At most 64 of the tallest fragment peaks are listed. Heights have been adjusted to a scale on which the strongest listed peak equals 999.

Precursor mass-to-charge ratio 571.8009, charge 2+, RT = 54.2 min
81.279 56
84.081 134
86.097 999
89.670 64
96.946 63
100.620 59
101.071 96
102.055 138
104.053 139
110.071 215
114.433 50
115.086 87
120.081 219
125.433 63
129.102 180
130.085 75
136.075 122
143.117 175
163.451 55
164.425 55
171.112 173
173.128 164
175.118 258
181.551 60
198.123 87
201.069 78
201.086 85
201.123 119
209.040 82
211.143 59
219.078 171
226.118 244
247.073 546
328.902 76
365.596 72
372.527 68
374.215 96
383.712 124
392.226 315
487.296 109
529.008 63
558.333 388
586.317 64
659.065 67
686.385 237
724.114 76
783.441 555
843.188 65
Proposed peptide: MDLPQALAQR
Estimated confidence: 99%
Alternatives: none in contention
Mods: none
Chemical formula: C48H83N15O15S
Calculated monoisotopic mass: 1141.5914 Da
Mass error: -3.6 ppm
Explained intensity: 59%
Cleavages seen: 7 of 9
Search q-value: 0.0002
Order not fixed by the main ion series: M1-D2, A8-Q9
Assignments: 86.097 is L/I immonium, 101.071 is Q immonium, 104.053 is M immonium, 175.118 is y(1), 198.123 is int. PQ-CO, 211.143 is int. LP, 219.078 is a(2), 226.118 is int. PQ, 247.073 is b(2), 374.215 is y(3), 383.712 is y(7)-NH3(2+), 392.226 is y(7)(2+), 487.296 is y(4), 558.333 is y(5), 686.385 is y(6), 783.441 is y(7)

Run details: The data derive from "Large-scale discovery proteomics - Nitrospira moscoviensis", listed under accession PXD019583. Organism of origin: Nitrospira moscoviensis. Experimental condition: run type: fraction series; strain: M-1; genome: NZ_CP011801.1; material: cells; medium: NOB mineral salts medium with nitrite; setting: membrane bioreactor, steady state; extract: soluble protein fraction, high pH reversed-phase fractionated; fraction: high pH fraction 5. The peptides come from proteins digested with trypsin. Data were collected on Q Exactive.